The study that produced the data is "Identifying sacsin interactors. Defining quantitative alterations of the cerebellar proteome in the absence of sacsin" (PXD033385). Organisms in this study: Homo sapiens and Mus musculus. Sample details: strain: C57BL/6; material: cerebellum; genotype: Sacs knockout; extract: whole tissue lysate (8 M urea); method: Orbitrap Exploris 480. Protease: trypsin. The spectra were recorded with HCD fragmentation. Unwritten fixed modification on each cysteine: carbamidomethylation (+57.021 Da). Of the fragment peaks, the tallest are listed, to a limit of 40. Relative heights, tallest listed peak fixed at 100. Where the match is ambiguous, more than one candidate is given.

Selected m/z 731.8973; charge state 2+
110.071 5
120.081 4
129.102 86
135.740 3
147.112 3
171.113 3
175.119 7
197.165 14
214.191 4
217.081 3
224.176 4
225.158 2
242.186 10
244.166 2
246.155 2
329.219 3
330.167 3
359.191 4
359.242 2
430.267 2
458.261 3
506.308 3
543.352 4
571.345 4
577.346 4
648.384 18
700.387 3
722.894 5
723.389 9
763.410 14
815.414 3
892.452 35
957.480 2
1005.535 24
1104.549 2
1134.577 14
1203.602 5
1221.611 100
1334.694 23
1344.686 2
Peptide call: KISEIEDAAFLAR
Assignment confidence: high
PTMs: none
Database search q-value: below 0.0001
Order not fixed by the main ion series: none
Marked peaks:
120.081 → imm F
175.119 → y1
214.191 → a2
217.081 → SE internal
224.176 → b2-H2O
225.158 → b2-NH3
242.186 → b2
246.155 → y2
329.219 → b3
330.167 → ISE internal
359.242 → y3
430.267 → a4
458.261 → b4
506.308 → y4
543.352 → a5
571.345 → b5
577.346 → y5
648.384 → y6
700.387 → b6
722.894 → prec-H2O^2+
723.389 → prec-NH3^2+
763.410 → y7
815.414 → b7
892.452 → y8
957.480 → b9
1005.535 → y9
1104.549 → b10
1134.577 → y10
1203.602 → y11-H2O
1221.611 → y11
1334.694 → y12